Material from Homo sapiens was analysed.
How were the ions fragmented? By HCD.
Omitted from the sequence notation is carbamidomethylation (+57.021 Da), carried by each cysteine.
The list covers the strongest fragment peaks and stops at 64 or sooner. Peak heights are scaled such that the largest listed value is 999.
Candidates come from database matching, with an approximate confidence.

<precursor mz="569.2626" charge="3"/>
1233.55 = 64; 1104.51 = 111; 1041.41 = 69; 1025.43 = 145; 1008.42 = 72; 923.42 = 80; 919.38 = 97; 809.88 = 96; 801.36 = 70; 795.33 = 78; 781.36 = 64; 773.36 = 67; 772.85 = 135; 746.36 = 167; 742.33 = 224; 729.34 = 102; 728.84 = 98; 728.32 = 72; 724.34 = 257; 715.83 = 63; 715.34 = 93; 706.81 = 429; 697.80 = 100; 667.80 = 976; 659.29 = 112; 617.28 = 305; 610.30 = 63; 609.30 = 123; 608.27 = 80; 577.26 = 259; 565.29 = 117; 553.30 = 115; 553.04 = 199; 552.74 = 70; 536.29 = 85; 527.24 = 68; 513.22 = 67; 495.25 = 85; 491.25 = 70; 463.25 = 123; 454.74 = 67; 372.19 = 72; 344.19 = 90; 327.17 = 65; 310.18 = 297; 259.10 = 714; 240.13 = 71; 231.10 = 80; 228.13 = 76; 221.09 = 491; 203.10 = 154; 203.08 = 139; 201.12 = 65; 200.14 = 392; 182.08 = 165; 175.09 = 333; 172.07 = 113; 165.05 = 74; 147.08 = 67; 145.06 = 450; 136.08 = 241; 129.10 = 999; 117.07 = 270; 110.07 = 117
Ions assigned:
ion	m/z
y1 +Y	182.08
y2 +K	310.18
y5 +NNA	609.30
y6 +H	746.36
y8^2 +DK	495.25
y9 +D	1104.51
y10 +E	1233.55
y10^2	617.28
y11^2 +T	667.80
y12^2 +L	724.34
y13^2 +N	781.36
y14^2 +G	809.88
b2 +SG	145.06
b3 +N	259.10
b4 +L	372.19
y2-NH3^2	147.08
y10-H2O^2	608.27
y11-NH3^2	659.29
y12-H2O^2	715.34
y12-NH3^2	715.83
y13-NH3^2	772.85
y14-NH3^2	801.36
a2	117.07
a4	344.19
int(GN)	172.07
int(AK)	200.14
int(TE-CO)	203.10
int(NL)	228.13
int(TE)	231.10
imm H	110.07
imm Y	136.08
Best match: SGNLTEDDKHNNAKY (firm)
Elemental formula: C70H108N22O28 | Theoretical neutral mass: 1704.7703 Da | Bond coverage: 11 of 14 | Protein match: Plastin-3 (PLS3, P13797) | Neutral mass: 1704.766 Da